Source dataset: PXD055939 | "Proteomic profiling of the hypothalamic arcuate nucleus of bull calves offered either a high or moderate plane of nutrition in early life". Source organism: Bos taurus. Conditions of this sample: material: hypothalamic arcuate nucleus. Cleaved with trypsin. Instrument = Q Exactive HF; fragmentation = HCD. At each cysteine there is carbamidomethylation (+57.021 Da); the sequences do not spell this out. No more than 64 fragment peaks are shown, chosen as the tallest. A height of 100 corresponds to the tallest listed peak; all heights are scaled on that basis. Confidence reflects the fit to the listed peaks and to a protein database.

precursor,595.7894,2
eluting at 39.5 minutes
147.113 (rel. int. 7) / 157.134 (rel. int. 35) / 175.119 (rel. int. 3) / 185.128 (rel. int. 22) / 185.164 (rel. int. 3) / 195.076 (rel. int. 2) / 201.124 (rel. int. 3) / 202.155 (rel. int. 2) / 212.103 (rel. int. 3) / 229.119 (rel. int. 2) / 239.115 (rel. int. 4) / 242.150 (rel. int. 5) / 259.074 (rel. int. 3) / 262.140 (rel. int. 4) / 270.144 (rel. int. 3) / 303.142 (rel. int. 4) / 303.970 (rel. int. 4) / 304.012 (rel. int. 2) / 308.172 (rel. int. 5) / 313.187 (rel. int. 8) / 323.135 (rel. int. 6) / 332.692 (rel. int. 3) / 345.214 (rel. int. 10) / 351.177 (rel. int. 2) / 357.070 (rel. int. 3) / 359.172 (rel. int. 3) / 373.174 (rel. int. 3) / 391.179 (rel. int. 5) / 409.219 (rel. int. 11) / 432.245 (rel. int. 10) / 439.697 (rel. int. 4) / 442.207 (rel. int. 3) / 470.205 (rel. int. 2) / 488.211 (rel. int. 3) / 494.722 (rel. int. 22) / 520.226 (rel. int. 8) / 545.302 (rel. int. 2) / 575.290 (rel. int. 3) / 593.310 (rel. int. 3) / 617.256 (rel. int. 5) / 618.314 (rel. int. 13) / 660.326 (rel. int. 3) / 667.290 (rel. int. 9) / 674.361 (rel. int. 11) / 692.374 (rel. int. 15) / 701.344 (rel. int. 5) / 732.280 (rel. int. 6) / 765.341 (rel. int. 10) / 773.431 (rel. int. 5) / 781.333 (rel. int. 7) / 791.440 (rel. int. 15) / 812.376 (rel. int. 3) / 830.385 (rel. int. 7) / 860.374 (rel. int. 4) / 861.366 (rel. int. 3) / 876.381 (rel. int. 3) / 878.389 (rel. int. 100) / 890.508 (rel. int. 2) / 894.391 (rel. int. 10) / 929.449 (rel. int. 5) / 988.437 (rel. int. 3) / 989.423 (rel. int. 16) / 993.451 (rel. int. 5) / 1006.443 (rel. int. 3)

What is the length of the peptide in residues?
Its length is 10 residues.

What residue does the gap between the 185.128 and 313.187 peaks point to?
The gap amounts to 128.059; the matching residue is glutamine (Q) at residue mass 128.059.

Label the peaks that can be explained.
147.11 y1
157.13 a2
185.13 b2
212.10 internal-PN
242.15 internal-LQ
262.14 y2
313.19 b3
359.17 internal-PNF
373.17 y3-H2O
391.18 y3
439.70 y7++
488.21 internal-PNFE
494.72 y8-H2O++
520.23 y4
617.26 internal-PNFEE
667.29 y5
732.28 internal-PNFEED
781.33 y6
860.37 y7-H2O
861.37 y7-NH3
878.39 y7
929.45 b8
988.44 y8-H2O
989.42 y8-NH3
1006.44 y8

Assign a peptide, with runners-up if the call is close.
ALQPNFEEDK
Confidence in the match: very strong, 99%
Alternative assignments: none

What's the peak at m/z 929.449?
m/z 929.449 is labelled b8, which refers to the first 8 residues (ALQPNFEE), charge 1+.

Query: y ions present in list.
y1, y2, y3, y4, y5, y6, y7 and y8.

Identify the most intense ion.
m/z 878.389: y7, the last 7 residues (PNFEEDK), charge 1+.

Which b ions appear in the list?
b2, b3 and b8.